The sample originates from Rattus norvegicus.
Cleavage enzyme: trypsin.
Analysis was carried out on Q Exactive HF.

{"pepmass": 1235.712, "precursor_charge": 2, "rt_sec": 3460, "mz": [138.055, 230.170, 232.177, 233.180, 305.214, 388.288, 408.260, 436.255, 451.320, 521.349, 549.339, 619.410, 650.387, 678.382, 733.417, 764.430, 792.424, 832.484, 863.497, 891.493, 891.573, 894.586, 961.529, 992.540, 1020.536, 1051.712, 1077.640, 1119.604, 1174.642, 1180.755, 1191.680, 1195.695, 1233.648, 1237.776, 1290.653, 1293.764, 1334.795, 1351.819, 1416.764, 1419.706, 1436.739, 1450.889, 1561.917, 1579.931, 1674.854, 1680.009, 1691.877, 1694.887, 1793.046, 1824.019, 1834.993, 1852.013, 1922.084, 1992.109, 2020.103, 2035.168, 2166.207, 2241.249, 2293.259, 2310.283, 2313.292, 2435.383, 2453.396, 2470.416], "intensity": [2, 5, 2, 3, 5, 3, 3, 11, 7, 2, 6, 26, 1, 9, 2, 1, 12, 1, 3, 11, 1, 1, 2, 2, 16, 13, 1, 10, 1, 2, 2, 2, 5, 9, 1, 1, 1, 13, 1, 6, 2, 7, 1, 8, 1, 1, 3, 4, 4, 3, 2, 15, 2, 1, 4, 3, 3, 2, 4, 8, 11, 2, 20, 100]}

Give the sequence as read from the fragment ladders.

Neutral mass 2469.409 Da (precursor m/z 1235.712, 2+).

y-ion ladder, read starting at the C-terminus, from H2O plus a proton (19.018):
y1 451.320: +432.302 = K(+304.21)
y3 619.410: +168.090 = a gap, perhaps A + P
y4 1051.712: +432.302 = K(+304.21)
y5 1180.755: +129.043 = E
y6 1237.776: +57.021 = G
y7 1351.819: +114.043 = N
y8 1450.889: +99.070 = V
y9 1579.931: +129.042 = E
y11 1793.046: +213.115 = a gap, perhaps G + R, or N + V
y12 1922.084: +129.038 = E
y13 2035.168: +113.084 = L/I
From the last y ion up to MH+: 435.25 = M with the terminal +304.21

b series from the N-terminal end, starting value H+ (1.007):
b1 436.255: +435.248 = M with the terminal +304.21
b2 549.339: +113.084 = L/I
b3 678.382: +129.043 = E
b4 792.424: +114.042 = N
b5 891.493: +99.069 = V
b6 1020.536: +129.043 = E
b7 1119.604: +99.068 = V
b8 1233.648: +114.044 = N
b10 1419.706: +186.058 = a gap, perhaps A + D, or E + G
b11 1852.013: +432.307 = K(+304.21)
b13 2020.103: +168.090 = a gap, perhaps A + P
Taking water and the last b ion from MH+ leaves 432.30 = K(+304.21)

So far the sequence reads [+304.2071]-MLENVEVNGEK[+304.2071]<gap 168.090>K[+304.2071], with masses in place of the unread parts. Any L could be I.

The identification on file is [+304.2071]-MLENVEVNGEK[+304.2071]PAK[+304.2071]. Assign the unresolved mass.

168.090 = PA (calculated 168.090)
Its calculated mass is 2469.408 Da, and the precursor gives 2469.409.

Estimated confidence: near certain, 99%
Fragment assignments: 305.214 whole tag, 408.260 a1, 436.255 b1, 451.320 y1, 521.349 a2, 549.339 b2, 619.410 y3, 650.387 a3, 678.382 b3, 733.417 internal NGEK[+304.2071], 764.430 a4, 792.424 b4, 863.497 a5, 891.493 b5, 992.540 a6, 1020.536 b6, 1051.712 y4, 1119.604 b7, 1180.755 y5, 1233.648 b8, 1237.776 y6, 1334.795 y7-17, 1351.819 y7, 1419.706 b10, 1450.889 y8, 1561.917 y9-18, 1579.931 y9, 1793.046 y11, 1824.019 a11, 1834.993 b11-17, 1852.013 b11, 1922.084 y12, 1992.109 a13, 2020.103 b13, 2035.168 y13, 2470.416 parent